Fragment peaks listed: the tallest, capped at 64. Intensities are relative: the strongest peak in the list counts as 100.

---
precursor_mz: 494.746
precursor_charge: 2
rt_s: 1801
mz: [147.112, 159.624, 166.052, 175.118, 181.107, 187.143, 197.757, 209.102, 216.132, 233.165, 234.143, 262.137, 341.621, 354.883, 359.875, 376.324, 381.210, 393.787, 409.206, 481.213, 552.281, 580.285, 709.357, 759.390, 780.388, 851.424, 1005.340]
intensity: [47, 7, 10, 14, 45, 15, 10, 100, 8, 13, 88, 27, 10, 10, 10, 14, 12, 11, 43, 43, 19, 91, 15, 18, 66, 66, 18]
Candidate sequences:
- HAASNVFDK | 0.99
PTMs: none; Elemental formula: C43H65N13O14; Share of listed intensity explained: 65%; Backbone bonds with an ion: 7 of 8; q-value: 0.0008; Neutral mass: 987.477 Da; Stretches of unproven order: S4-N5
Ion assignments: 209.102 is b2+, 580.285 is b6+, 851.424 is y8+, 780.388 is y7+, 147.112 is y1+, 181.107 is a2+, 409.206 is y3+, 481.213 is b5+, 262.137 is y2+, 709.357 is y6+

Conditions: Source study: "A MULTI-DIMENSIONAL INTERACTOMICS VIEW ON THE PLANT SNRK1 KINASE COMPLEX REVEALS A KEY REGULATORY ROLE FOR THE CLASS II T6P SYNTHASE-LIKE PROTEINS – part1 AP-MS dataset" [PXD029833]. Material from Arabidopsis thaliana was analysed. For digestion, trypsin was used.